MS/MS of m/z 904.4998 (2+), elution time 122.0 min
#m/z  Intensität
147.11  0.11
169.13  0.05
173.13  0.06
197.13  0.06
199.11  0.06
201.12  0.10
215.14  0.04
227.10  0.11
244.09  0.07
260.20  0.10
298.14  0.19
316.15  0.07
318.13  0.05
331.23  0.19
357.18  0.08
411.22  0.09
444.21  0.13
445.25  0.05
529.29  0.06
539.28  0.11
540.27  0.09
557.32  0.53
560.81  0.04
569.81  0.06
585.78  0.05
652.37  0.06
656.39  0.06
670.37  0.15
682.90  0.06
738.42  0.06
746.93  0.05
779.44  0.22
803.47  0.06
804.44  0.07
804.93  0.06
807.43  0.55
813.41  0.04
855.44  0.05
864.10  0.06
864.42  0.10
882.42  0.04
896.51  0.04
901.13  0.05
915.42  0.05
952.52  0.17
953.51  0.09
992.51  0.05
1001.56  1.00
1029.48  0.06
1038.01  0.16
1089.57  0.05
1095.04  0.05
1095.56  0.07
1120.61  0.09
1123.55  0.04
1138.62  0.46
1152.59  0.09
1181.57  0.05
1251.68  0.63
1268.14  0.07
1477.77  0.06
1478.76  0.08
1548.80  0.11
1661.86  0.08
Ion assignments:
- y9, 1001.56
- b11, 1251.68
- b7, 807.43
- y5, 557.32
- y10, 1138.62
- a7, 779.44
- b3-H2O, 298.14
- y3, 331.23
- b6, 670.37
- b4, 444.21
- y1, 147.11
- b5-H2O, 539.28
- internal PE, 227.10
- b14, 1548.80
- b2, 201.12
- y2, 260.20
- b10, 1152.59
- y10-H2O, 1120.61
- internal PEAL, 411.22
- b5-NH3, 540.27
- internal LDQ, 357.18
- b15, 1661.86
- internal DQ, 244.09
- b3, 316.15
- y14++, 804.44
- y7, 803.47
- y6, 656.39
- internal PT, 199.11
- a2, 173.13
- internal VP, 197.13
- y10++, 569.81
- b6-H2O, 652.37
- y12++, 682.90
- y13-NH3++, 738.42
- b13, 1477.77
- y13++, 746.93
- internal VP-CO, 169.13
- y10-H2O++, 560.81
Proposed peptides: {"SLDQLLHPTFVPEALK": 0.99}
Monoisotopic mass: 1806.9880 Da | Error: -1.6 ppm | Matched intensity: 79% | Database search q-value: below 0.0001

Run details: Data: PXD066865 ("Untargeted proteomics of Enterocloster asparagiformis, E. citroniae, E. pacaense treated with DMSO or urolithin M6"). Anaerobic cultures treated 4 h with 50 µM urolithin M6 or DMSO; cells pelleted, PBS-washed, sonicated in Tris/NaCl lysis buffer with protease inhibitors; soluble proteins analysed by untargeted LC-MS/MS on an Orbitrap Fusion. Conditions of this sample: material: cell lysate; treatment: vehicle (DMSO); time: 4 h. Proteolysis: trypsin. The peptides were measured on Orbitrap Fusion.